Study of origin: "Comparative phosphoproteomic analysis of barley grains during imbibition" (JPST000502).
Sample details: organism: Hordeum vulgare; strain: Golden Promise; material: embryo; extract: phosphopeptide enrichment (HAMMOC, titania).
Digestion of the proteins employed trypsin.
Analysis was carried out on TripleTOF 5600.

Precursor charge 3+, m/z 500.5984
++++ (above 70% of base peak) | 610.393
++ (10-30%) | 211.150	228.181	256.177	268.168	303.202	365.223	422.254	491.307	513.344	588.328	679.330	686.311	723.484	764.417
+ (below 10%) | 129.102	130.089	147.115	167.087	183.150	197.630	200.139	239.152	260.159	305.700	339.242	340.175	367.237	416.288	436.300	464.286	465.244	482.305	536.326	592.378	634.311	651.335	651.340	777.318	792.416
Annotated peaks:
- y1, 147.115
- y3, 303.202
- y4, 416.288
- y5, 513.344
- y6, 610.393
- y6 2+, 305.700
- y7, 723.484
- b2, 256.177
- b6, 777.318
- y1-H2O, 129.102
- b2-NH3, 239.152
- b4-H3PO4, 422.254
- b5-H3PO4 2+, 260.159
- b6-H3PO4, 679.330
- b6-H3PO4 2+, 340.175
- b7-H3PO4, 792.416
- a2, 228.181
- internal-PIG, 268.168
- internal-PIGV, 367.237
- internal-PPIGV, 464.286
Matches:
  RVPS[Phospho]PC[Carbamidomethyl]LPPIGVK [99%]
Elemental formula: C64H111N18O19PS; Share of listed intensity explained: 62%; Bond coverage: 7 of 12; Measured neutral mass: 1498.773 Da; Order not fixed by the main ion series: R1-V2, P3-C6, G11-V12